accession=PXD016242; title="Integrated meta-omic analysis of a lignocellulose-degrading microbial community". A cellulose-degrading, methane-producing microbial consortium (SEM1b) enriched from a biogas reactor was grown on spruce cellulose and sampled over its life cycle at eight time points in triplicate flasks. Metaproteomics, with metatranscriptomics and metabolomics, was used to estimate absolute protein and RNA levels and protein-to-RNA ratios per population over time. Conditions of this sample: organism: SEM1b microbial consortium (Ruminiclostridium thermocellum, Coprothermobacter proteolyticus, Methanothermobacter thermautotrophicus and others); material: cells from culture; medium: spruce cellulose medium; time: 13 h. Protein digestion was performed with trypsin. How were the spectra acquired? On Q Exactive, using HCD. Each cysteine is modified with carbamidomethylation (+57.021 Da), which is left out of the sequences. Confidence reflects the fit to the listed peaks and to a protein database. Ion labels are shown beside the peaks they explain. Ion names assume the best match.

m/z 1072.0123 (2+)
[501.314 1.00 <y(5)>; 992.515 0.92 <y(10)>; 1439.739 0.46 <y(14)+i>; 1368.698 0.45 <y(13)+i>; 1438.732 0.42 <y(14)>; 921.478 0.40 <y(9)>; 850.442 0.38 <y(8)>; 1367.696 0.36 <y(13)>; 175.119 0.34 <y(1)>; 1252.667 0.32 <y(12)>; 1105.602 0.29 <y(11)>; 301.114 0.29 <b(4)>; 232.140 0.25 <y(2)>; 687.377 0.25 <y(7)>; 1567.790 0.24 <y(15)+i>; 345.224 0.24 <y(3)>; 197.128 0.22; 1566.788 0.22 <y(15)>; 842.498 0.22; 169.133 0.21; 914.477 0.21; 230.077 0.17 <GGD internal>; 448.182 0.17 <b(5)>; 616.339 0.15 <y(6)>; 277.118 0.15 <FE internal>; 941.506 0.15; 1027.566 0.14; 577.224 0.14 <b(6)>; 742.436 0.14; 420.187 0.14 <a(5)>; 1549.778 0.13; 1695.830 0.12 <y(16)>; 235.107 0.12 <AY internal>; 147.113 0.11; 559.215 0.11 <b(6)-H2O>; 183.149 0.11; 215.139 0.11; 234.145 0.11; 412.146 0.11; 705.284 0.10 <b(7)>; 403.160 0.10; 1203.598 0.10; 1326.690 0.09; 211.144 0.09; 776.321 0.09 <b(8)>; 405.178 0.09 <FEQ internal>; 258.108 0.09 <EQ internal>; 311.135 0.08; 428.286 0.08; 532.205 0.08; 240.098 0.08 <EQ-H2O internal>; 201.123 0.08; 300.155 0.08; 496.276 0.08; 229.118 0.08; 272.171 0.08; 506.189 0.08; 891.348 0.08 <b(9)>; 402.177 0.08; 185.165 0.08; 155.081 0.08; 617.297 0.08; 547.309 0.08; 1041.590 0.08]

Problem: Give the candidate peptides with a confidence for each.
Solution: AGGDFEQADFIAAYADGVIGR
Match confidence: 0.99

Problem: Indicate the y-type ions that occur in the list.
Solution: y1, y2, y3, y5, y6, y7, y8, y9, y10, y11, y12, y13, y14, y15 and y16.

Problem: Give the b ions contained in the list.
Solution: b4, b5, b6, b7, b8 and b9.

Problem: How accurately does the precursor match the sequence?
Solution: Calculated m/z 1072.0082 implies an error of +3.8 ppm.